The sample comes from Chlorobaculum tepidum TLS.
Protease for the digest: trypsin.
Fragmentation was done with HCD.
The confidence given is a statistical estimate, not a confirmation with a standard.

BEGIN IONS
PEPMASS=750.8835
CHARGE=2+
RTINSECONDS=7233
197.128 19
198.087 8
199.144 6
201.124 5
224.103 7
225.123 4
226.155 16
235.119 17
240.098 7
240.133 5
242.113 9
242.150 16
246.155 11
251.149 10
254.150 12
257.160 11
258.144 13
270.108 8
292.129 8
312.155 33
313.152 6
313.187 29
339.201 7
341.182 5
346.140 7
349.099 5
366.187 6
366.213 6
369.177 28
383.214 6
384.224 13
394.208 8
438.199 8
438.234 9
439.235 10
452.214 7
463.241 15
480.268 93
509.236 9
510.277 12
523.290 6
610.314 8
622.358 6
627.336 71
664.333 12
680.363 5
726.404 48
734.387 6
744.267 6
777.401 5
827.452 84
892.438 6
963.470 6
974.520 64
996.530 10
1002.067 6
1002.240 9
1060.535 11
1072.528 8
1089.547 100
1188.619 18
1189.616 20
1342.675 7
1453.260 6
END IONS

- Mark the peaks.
  197.128 internal-PV, 198.087 b3-H2O, 201.124 internal-TV, 224.103 internal-SGP-H2O, 235.119 internal-PH, 242.113 internal-SGP, 246.155 y2, 254.150 internal-GPV, 312.155 internal-PVD, 313.152 b4, 341.182 internal-SGPV, 366.187 y3-NH3, 369.177 internal-GPVD, 383.214 y3, 394.208 b5-H2O, 463.241 y4-NH3, 480.268 y4, 509.236 b6-H2O, 610.314 y5-NH3, 627.336 y5, 726.404 y6, 827.452 y7, 974.520 y8, 1072.528 y9-NH3, 1089.547 y9, 1188.619 y10, 1189.616 y10+i

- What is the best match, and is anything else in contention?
  ASGPVDFTVFPHAR
Probability correct: 99%
Competing matches: nothing close

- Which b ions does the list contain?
  b4.

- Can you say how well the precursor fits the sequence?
  Theoretical m/z 750.8833; mass error +0.2 ppm.